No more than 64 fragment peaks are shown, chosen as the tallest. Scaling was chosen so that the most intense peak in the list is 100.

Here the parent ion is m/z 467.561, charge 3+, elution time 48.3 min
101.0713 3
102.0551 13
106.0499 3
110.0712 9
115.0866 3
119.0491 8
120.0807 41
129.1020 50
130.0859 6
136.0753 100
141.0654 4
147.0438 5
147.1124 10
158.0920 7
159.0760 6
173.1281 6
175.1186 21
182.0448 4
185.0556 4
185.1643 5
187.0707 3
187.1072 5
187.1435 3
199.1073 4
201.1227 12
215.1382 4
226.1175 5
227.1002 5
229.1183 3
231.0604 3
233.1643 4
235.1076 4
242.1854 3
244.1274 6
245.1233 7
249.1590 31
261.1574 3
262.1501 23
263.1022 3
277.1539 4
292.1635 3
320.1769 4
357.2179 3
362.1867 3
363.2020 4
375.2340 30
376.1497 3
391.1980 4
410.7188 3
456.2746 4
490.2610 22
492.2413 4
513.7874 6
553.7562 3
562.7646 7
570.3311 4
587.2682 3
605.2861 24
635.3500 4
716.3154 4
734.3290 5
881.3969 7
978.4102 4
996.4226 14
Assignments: 102.0551 = immonium E, 120.0807 = immonium F, 136.0753 = immonium Y, 158.0920 = y1-17, 173.1281 = internal LS-28, 175.1186 = y1, 201.1227 = internal LS, 229.1183 = internal DL, 231.0604 = internal DD, 235.1076 = internal DF-28, 242.1854 = internal IK, 244.1274 = internal KD, 245.1233 = y2-17, 249.1590 = a2, 262.1501 = y2, 263.1022 = internal DF, 277.1539 = b2, 375.2340 = y3, 391.1980 = internal KDF, 490.2610 = y4, 553.7562 = y9-18^2, 562.7646 = y9^2, 605.2861 = y5, 716.3154 = y6-18, 734.3290 = y6, 881.3969 = y7, 978.4102 = y8-18, 996.4226 = y8
Potential peptides:
- YIKDFEDDLSR (confidence 99%)
Chemical formula: C62H93N15O22
Explained intensity: 67%
Bonds covered: 9 of 10
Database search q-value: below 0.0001
Protein match: Eukaryotic translation initiation factor 3 subunit C (eIF3c, A1ZAX1)
Protein positions: 146-156
Organism: Drosophila melanogaster
Measured neutral mass: 1399.661 Da

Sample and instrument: The sample was taken from Drosophila melanogaster. Proteins were subjected to digestion with trypsin. The instrument was Q Exactive, and the fragmentation method was HCD.